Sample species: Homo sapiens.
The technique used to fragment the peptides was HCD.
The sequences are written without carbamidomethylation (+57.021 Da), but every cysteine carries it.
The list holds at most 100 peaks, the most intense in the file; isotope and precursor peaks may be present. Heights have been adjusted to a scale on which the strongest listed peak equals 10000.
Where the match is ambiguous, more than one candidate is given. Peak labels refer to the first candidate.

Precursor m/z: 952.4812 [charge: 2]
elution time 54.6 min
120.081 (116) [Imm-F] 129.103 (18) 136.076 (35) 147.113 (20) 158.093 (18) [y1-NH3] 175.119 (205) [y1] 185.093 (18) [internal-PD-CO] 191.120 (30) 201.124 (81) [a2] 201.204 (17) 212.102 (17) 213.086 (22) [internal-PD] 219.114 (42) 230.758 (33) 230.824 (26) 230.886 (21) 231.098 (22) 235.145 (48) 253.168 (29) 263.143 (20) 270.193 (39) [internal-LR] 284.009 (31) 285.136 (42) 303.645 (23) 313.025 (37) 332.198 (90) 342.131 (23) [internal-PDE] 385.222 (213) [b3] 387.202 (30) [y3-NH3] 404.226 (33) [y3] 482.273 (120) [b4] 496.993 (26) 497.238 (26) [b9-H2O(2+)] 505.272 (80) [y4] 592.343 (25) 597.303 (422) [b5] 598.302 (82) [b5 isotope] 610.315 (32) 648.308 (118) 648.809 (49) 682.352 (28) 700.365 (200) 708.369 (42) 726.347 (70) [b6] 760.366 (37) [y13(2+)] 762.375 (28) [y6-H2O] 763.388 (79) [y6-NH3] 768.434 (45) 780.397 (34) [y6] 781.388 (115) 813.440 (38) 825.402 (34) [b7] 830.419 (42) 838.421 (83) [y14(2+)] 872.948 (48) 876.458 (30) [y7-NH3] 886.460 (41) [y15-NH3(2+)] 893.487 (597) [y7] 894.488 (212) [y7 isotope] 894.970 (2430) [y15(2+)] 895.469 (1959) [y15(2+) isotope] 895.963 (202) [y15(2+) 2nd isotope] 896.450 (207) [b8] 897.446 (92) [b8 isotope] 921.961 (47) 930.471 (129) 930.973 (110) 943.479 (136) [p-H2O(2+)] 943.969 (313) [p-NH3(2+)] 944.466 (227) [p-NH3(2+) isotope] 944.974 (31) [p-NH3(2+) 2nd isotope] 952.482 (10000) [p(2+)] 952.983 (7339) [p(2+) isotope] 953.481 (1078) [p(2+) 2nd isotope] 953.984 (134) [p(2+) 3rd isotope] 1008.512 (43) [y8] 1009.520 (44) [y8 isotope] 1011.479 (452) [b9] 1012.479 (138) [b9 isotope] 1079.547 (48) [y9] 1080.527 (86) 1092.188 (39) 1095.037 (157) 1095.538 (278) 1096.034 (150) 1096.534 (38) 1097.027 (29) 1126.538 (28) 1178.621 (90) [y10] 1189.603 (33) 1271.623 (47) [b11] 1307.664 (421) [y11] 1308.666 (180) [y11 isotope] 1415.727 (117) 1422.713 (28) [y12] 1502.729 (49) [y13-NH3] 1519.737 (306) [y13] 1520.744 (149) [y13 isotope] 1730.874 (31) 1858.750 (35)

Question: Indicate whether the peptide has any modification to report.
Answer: No, none to report.

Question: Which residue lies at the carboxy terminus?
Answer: Arginine, i.e. R.

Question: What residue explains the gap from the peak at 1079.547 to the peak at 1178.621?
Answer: Here the gap is 99.074, a match for valine (V) with its residue mass of 99.068.

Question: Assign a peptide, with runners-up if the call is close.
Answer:
* DLRPDEVADLFQTTQR, 99%

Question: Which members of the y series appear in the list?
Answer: y1, y3, y4, y6, y7, y8, y9, y10, y11, y12, y13, y14 and y15.

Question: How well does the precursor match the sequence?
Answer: That is an error of +2.3 ppm, since the calculated m/z is 952.4791.

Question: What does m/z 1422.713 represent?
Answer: The peak at m/z 1422.713 is assigned to y12, which represents the last 12 residues (DEVADLFQTTQR), charge 1+.